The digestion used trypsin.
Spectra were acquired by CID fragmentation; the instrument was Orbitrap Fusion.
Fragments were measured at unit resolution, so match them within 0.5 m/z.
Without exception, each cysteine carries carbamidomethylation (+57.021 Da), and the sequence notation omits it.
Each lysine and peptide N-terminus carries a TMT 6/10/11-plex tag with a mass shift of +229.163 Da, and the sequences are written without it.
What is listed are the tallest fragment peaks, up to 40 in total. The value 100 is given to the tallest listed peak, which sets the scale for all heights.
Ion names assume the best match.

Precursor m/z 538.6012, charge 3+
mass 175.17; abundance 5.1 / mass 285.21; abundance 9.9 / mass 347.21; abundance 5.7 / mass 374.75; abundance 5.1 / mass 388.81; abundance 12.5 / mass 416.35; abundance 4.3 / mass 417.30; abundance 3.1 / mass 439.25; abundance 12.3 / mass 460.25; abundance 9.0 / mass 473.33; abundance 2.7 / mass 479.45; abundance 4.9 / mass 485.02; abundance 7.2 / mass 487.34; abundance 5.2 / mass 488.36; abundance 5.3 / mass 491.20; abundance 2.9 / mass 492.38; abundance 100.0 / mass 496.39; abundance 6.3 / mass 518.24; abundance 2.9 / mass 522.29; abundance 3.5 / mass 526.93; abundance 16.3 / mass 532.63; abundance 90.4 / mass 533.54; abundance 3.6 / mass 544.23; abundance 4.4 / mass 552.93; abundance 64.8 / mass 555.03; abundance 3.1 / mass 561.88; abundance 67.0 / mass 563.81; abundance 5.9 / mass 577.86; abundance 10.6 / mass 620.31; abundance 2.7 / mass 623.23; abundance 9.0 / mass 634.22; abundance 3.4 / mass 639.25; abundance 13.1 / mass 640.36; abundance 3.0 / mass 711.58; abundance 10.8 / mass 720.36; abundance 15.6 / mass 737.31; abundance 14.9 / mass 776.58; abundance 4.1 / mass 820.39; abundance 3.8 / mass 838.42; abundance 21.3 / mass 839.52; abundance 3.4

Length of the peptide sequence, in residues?
A total of 11 residues.

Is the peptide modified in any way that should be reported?
No, none.

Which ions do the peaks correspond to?
175.17 [y1 +R] | 347.21 [y3 +GD] | 460.25 [y4 +I] | 623.23 [y5 +Y] | 737.31 [y6 +N] | 838.42 [y7 +T] | 488.36 [y8++ +H] | 561.88 [y9++ +F] | 492.38 [b2 +FD] | 639.25 [b3 +F] | 388.81 [b4++ +H] | 439.25 [b5++ +T] | 496.39 [b6++ +N] | 577.86 [b7++ +Y] | 820.39 [y7-H2O] | 552.93 [y9-H2O++] | 487.34 [b6-H2O++] | 711.58 [b10-H2O++] | 720.36 [b10++ or y6-NH3] | 532.63 [prec-H2O+++] | 640.36 [b3 M+1] | 839.52 [y7 M+1]

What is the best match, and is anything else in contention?
FDFHTNYIGDR
Confidence: very high, 99%

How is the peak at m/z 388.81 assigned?
Assignment for m/z 388.81: b4++, i.e. the first 4 residues (FDFH), charge 2+.